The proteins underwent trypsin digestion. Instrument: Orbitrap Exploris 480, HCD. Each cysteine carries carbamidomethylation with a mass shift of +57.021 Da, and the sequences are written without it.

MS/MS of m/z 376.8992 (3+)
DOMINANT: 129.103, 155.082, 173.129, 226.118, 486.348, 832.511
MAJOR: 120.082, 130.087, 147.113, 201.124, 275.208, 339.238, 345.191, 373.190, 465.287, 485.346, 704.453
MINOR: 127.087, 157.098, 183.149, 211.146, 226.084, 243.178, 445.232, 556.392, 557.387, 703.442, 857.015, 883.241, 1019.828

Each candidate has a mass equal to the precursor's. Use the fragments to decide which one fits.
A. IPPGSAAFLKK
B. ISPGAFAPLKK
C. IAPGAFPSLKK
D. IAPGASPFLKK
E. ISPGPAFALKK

Answer: B

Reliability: 99%
What each peak is:
ion	m/z
y1-H2O	129.103
a2	173.129
PGA internal	226.118
y4	485.346
imm(F)	120.082
b2	201.124
y2	275.208
y1	147.113
y1-NH3	130.087
PGAF internal	373.190
PLK internal	339.238
y5	556.392
y4²⁺	243.178
y6	703.442